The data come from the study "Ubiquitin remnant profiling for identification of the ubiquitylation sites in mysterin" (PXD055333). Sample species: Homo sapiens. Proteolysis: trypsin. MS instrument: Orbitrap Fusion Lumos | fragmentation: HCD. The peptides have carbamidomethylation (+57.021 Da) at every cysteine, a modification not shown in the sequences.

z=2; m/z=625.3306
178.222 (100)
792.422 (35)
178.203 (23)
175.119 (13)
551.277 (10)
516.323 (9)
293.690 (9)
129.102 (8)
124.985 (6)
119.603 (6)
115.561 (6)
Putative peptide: ASGK[GG]FELLDR
Match probability: 90%
Next best: none
Mods: a diglycine remnant of ubiquitin on K4; Monoisotopic mass: 1248.6462 Da; Error: +0.3 ppm; Matched intensity: 25%; Backbone bonds with an ion: 3 of 9; Observed mass: 1248.647 Da
Fragment matches: 175.119 = y1+, 516.323 = y4+, 792.422 = y6+